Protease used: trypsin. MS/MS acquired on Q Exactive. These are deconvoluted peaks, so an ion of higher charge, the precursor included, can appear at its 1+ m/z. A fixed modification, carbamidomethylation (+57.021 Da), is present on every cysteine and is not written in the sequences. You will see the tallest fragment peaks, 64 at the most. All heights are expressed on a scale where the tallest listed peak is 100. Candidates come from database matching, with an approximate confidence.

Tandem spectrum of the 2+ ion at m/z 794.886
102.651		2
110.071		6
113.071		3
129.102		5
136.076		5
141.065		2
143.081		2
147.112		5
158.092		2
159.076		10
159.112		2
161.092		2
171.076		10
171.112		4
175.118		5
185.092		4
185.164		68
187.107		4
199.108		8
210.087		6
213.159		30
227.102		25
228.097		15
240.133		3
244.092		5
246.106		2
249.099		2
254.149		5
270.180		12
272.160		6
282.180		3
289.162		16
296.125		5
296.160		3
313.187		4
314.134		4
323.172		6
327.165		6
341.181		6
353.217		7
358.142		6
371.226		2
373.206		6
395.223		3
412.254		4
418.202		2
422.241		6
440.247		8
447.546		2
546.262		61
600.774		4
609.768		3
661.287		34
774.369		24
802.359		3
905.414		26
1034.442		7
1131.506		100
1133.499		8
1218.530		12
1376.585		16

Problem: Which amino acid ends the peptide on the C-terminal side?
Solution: Arginine, symbol R.

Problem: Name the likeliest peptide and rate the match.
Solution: VLGTSPEMIDGAENR, 0.99

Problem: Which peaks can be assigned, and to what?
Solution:
ion	m/z
y1	175.118
y2	289.162
y3	418.202
y5	546.262
y6	661.287
y7	774.369
y8	905.414
y9	1034.442
y10	1131.506
y11	1218.530
y11++	609.768
y13	1376.585
b2	213.159
b3	270.180
b4	371.226
y1-NH3	158.092
y11-H2O++	600.774
b4-H2O	353.217
b5-H2O	440.247
a2	185.164
internal GT-H2O	141.065
internal GT	159.076
internal LG	171.112
internal SP	185.092
internal PE-CO	199.108
internal PE	227.102
internal GTS-H2O	228.097
internal EN	244.092
internal GTS	246.106
internal LGT-H2O	254.149
internal LGT	272.160
internal SPE-H2O	296.125
internal SPE	314.134
internal PEM	358.142

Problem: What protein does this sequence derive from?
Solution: Pyrimidine-specific carbamoyl phosphate synthase-aspartate carbamoyl transferase (DASC09_030610, A0AAV5QM84, Saccharomycopsis crataegensis), residues 1079 to 1093.